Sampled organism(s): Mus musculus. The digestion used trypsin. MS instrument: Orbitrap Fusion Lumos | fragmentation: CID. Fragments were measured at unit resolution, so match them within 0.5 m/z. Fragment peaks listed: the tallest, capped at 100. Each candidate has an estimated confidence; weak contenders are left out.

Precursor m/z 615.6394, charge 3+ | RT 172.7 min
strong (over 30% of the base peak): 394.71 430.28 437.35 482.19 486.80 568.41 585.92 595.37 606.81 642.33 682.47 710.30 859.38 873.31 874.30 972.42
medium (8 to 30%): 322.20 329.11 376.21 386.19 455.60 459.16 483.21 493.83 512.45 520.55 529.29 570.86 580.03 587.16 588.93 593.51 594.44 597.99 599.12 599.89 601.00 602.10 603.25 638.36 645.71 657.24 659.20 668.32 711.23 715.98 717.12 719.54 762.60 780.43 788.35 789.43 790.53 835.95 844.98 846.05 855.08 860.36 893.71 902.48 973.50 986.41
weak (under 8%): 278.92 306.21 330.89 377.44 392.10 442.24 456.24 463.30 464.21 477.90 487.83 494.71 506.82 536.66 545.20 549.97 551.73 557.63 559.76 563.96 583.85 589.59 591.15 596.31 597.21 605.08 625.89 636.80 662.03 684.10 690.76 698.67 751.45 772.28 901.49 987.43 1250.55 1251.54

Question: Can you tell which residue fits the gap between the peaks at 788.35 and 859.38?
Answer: The step is 71.03; alanine (A) has residue mass 71.04 and matches it.

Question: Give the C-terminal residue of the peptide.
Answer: R = arginine.

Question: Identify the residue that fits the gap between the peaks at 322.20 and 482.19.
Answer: The gap is 159.99, which matches cysteine (C) with carbamidomethylation, residue mass 160.03.

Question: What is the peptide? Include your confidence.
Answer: [TMT6plex]-SIDNEALYDIC[Carbamidomethyl]FR [99%]

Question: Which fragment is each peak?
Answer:
486.80 → b7²⁺
859.38 → b6
873.31 → y6
710.30 → y5
430.28 → b2 or b6²⁺
595.37 → y4
972.42 → b7
568.41 → b8²⁺
874.30 → y6 M+1
437.35 → y6²⁺
482.19 → y3
394.71 → b5²⁺
682.47 → b10²⁺
711.23 → y5 M+1
493.83 → y7²⁺
986.41 → y7
788.35 → b5
860.36 → b6 M+1
973.50 → b7 M+1
529.29 → y8²⁺
762.60 → b11²⁺
322.20 → y2
483.21 → y3 M+1
659.20 → b4
789.43 → b5 M+1
835.95 → b12²⁺
1250.55 → b9
987.43 → y7 M+1
625.89 → b9²⁺
596.31 → y4 M+1
545.20 → b3
1251.54 → b9 M+1

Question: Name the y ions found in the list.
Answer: y2, y3, y4, y5, y6, y7 and y8.

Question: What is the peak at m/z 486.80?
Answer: Ion: b7²⁺. m/z: 486.80. Corresponds to the first 7 residues (SIDNEAL), charge 2+.

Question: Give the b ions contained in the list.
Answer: b3, b4, b5, b6, b7, b8, b9, b10, b11 and b12.

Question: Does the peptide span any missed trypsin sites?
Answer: None were missed.